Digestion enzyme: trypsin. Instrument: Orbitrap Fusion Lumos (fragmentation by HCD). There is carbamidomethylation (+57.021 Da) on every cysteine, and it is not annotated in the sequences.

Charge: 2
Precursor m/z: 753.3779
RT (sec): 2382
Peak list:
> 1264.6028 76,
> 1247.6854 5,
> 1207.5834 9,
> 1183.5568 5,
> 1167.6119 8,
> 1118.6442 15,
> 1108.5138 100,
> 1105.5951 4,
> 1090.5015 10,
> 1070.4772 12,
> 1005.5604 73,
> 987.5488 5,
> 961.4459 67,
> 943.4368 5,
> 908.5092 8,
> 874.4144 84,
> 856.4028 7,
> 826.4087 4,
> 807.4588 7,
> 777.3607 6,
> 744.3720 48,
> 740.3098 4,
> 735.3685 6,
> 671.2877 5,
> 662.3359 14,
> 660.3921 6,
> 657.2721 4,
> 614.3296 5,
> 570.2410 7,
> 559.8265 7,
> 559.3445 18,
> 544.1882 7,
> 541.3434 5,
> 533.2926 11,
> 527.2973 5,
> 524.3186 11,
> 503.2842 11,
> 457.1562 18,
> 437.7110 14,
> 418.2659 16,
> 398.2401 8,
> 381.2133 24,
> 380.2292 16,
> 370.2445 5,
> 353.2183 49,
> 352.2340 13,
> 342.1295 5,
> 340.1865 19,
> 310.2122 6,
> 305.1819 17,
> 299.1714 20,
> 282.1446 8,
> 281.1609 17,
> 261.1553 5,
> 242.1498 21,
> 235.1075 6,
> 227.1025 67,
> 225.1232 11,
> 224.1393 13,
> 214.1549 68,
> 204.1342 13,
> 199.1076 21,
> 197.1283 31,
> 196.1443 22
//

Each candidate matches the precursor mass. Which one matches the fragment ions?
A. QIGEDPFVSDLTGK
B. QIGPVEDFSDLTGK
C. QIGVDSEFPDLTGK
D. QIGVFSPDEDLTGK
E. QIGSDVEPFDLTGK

Choice D, QIGVFSPDEDLTGK.

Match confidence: near certain
Interpreted peaks: {"y_2": 204.1342, "a_2": 214.1549, "b_2-H2O": 224.1393, "b_2-NH3": 225.1232, "int FS": 235.1075, "b_2": 242.1498, "b_3-H2O": 281.1609, "b_3-NH3": 282.1446, "b_3": 299.1714, "y_3": 305.1819, "int PDE": 342.1295, "a_4": 370.2445, "b_4-H2O": 380.2292, "b_4-NH3": 381.2133, "b_4": 398.2401, "y_4": 418.2659, "y_8++": 437.7110, "int PDED": 457.1562, "b_5-H2O": 527.2973, "y_5": 533.2926, "int PDEDL": 570.2410, "b_6-H2O": 614.3296, "y_6": 662.3359, "int PDEDLT": 671.2877, "parent-H2O++": 744.3720, "y_7": 777.3607, "b_8-H2O": 826.4087, "y_8-H2O": 856.4028, "y_8": 874.4144, "y_9-H2O": 943.4368, "y_9": 961.4459, "b_10-H2O": 1070.4772, "y_10-H2O": 1090.5015, "y_10": 1108.5138, "b_11-H2O": 1183.5568, "y_11": 1207.5834, "y_12": 1264.6028}